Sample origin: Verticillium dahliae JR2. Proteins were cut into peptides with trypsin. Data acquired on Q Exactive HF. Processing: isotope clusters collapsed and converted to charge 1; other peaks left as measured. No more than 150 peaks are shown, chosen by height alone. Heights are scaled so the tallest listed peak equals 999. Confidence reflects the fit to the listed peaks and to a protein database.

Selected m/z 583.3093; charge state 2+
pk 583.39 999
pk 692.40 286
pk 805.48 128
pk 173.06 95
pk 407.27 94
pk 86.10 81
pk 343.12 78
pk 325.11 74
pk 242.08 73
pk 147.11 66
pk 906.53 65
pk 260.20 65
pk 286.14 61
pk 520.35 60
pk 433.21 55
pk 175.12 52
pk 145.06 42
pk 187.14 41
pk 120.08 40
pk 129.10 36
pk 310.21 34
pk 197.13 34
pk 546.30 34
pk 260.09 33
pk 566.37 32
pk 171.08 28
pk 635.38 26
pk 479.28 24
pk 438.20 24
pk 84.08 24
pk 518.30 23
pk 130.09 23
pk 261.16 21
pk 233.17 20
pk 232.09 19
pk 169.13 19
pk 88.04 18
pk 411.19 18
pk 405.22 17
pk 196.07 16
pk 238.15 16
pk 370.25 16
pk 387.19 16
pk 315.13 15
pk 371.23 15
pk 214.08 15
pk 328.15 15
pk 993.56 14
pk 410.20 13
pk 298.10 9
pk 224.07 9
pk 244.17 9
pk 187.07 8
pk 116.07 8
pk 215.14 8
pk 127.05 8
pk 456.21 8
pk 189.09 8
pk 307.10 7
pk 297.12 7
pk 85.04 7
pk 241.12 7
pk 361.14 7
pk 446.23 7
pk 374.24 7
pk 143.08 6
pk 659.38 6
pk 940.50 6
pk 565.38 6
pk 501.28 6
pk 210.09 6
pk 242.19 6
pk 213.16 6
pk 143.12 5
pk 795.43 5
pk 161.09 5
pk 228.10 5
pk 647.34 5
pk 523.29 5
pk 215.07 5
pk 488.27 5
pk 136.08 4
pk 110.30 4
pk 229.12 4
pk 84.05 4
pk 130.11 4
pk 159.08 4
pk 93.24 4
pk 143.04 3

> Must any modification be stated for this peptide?
No, none to report.

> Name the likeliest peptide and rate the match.
  DGSTLGDIFLK: 0.99

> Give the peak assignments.
84.08  K-NH3 immonium
86.10  L/I immonium
88.04  a1
120.08  F immonium
129.10  y1-H2O
130.09  y1-NH3
130.11  y1-H2O iso1
145.06  a2
147.11  y1
161.09  internal-ST-CO
171.08  internal-ST-H2O
173.06  b2
187.14  internal-TL-CO
189.09  internal-ST
197.13  internal-TL-H2O
215.14  internal-TL
229.12  internal-DI
232.09  a3
233.17  internal-IF-CO
242.08  b3-H2O
242.19  y2-H2O
260.09  b3
260.20  y2
261.16  internal-IF
286.14  internal-LGD
343.12  b4-H2O
361.14  b4
374.24  internal-IFL
387.19  internal-TLGD
407.27  y3
433.21  internal-GDIF
456.21  b5-H2O
520.35  y4
635.38  y5
692.40  y6
805.48  y7
906.53  y8
993.56  y9

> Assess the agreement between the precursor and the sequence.
The error is +1.2 ppm, given a calculated m/z of 583.3086.

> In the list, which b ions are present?
b2, b3 and b4.